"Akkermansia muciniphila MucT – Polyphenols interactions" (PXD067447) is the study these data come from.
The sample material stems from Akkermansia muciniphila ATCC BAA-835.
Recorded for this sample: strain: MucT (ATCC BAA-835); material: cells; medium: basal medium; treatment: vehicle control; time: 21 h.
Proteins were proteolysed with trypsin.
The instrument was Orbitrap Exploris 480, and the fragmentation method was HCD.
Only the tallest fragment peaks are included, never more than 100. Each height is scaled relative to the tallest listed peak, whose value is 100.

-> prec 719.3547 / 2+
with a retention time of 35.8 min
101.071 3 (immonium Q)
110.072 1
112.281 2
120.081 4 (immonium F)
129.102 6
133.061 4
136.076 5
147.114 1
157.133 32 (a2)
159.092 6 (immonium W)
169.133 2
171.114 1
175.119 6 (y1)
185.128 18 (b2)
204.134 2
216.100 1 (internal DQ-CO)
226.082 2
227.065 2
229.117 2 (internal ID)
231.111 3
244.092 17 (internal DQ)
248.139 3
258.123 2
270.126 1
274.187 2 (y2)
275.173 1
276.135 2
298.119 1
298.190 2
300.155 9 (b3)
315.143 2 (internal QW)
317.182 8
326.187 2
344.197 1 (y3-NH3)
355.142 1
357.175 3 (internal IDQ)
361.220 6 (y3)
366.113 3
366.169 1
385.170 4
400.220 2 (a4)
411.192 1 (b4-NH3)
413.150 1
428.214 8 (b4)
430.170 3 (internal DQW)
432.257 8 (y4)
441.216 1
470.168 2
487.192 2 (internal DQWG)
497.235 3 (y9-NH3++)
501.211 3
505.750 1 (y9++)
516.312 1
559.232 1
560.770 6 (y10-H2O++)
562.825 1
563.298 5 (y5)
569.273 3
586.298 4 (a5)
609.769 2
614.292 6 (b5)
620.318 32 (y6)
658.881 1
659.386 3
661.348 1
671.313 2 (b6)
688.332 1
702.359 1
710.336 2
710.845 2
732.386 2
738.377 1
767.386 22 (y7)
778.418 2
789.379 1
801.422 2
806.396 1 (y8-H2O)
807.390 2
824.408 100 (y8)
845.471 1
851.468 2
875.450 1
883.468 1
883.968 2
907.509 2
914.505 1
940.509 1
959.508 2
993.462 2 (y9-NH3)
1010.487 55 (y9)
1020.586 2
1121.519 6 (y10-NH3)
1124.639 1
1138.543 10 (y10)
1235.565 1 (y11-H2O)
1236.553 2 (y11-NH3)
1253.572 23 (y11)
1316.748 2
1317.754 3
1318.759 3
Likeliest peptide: AIDQWGFGMASVR - 99%
Mods: none; Error: +5.4 ppm; Share of listed intensity explained: 77%; Bonds covered: 11 of 12; Neutral mass: 1436.695 Da; Order not fixed by the main ion series: A1-I2